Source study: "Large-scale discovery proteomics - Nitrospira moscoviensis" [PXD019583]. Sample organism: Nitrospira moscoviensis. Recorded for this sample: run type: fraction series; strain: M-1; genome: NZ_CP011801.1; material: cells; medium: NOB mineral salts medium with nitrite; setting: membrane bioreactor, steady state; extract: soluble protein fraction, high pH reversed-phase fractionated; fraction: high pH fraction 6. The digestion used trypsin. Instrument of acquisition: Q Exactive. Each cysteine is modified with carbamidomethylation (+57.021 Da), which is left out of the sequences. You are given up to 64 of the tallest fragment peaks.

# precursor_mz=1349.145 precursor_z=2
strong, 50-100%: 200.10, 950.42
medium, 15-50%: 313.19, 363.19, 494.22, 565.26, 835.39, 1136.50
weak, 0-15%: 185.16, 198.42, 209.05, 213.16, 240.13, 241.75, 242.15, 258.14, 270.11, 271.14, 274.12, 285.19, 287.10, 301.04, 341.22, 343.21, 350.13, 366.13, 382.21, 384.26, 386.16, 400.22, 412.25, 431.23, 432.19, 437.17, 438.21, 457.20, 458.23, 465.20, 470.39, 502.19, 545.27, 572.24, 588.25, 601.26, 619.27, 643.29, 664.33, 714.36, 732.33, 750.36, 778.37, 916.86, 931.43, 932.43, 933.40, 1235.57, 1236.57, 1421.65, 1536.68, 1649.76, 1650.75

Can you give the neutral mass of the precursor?
2696.275 Da, which is the difference m/z − 1.00728 multiplied by 2.

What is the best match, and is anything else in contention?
{"AQIVSYDATVLDWVWN[Deamidated]GNVAMSEK": 0.99}

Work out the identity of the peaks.
185.16  internal-IV-CO
200.10  b2
213.16  internal-IV
242.15  internal-QI
258.14  y2-H2O
271.14  internal-GNV
285.19  a3
287.10  internal-N[Deamidated]GN
313.19  b3
341.22  internal-QIV
350.13  internal-YDA
363.19  y3
366.13  internal-SYD
384.26  a4
386.16  internal-N[Deamidated]GNV
412.25  b4
437.17  internal-SYDA
465.20  internal-VSYD
494.22  y4
565.26  y5
664.33  y6
778.37  y7
835.39  y8
931.43  b9-H2O
932.43  b9-NH3
933.40  y9-NH3
950.42  y9
1136.50  y10
1235.57  y11
1236.57  y11 13C
1421.65  y12
1536.68  y13
1649.76  y14

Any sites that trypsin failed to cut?
It has none.